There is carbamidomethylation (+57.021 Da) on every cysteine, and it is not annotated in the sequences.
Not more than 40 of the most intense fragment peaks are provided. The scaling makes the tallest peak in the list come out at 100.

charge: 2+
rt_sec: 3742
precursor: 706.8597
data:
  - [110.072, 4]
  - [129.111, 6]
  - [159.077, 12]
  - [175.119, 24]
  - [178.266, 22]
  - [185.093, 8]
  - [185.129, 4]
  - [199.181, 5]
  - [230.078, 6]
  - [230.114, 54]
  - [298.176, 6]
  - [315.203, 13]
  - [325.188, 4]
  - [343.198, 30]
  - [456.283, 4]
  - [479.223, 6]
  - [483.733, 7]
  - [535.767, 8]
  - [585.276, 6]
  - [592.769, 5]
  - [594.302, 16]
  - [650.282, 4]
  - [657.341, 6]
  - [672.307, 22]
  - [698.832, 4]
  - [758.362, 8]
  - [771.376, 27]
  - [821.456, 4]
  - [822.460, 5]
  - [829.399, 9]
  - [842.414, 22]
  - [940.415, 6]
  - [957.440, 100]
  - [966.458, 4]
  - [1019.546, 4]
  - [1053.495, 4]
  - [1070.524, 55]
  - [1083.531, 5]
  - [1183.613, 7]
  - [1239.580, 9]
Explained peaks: immonium H (110.072), b2 (159.077), y1 (175.119), int. AL (185.129), b3 (230.114), a4 (315.203), b4-H2O (325.188), b4 (343.198), b5 (456.283), y9++ (479.223), y10++ (535.767), y5 (585.276), y6 (672.307), y7 (771.376), y8 (842.414), y9-NH3 (940.415), y9 (957.440), y10-NH3 (1053.495), y10 (1070.524), y11 (1183.613)
Peptide matches:
#1 SAALLN[Deamidated]AVSGTHDR, 99%
Chemical formula: C58H97N19O22; Explained intensity: 74%; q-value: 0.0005; Precursor neutral mass: 1411.705 Da

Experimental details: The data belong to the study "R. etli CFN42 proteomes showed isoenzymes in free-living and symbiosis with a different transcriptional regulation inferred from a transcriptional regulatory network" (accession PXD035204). The sample was sourced from Rhizobium etli CFN 42. Cleavage enzyme: trypsin. Instrument used: LTQ. Fragmentation used: HCD.